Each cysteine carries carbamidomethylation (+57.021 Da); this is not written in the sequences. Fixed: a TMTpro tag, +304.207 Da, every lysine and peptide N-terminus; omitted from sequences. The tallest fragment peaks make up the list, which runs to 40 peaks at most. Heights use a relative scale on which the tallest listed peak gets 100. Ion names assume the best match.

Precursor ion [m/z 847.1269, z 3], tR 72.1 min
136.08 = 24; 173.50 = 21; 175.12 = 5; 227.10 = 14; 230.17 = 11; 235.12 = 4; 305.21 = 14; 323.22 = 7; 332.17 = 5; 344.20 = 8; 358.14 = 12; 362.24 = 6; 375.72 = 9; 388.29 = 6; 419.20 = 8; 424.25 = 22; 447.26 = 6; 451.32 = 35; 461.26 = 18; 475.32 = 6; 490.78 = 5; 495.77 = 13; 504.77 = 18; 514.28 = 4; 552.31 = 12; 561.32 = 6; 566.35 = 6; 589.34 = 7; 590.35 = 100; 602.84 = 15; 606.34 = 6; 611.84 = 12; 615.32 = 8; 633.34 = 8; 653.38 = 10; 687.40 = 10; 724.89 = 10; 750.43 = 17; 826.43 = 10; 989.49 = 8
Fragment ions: y(1) +K = 451.32, y(2) +D = 566.35, y(3) +S = 653.38, y(4) +P = 750.43, y(4)(2+) = 375.72, y(5)(2+) +P = 424.25, b(1) +G = 362.24, b(2) +I = 475.32, b(3) +D = 590.35, b(4) +P = 687.40, b(6)(2+) +PH = 461.26, b(7)(2+) +S = 504.77, b(8)(2+) +L = 561.32, b(9)(2+) +T = 611.84, b(11)(2+) +PE = 724.89, b(7)-H2O(2+) = 495.77, b(8)-H2O(2+) = 552.31, b(9)-H2O(2+) = 602.84, internal PE = 227.10, internal PH = 235.12, internal PPH = 332.17, internal PEM = 358.14, internal PPHS = 419.20, internal PPHSLT = 633.34, cleaved tag = 305.21
Matches:
- GIDPPHSLTPEMIPPSDK	almost certain
Mods: only the fixed ones; Calculated mass: 2538.3649 Da; Precursor mass error: -2.4 ppm; Intensity explained: 74%; Protein match: Epidermal growth factor receptor pathway substrate 15 (Eps15, A0A8I5YC99); Position in protein: 332-349; Organism: Rattus norvegicus; Order not shown by the fragments: P5-H6, P10-E11, M12-I13

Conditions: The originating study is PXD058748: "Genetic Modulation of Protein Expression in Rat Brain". The sample originates from Rattus norvegicus. Experimental condition: material: whole brain. The enzyme used for digestion was trypsin. Note that the data were acquired on Orbitrap Fusion with HCD fragmentation.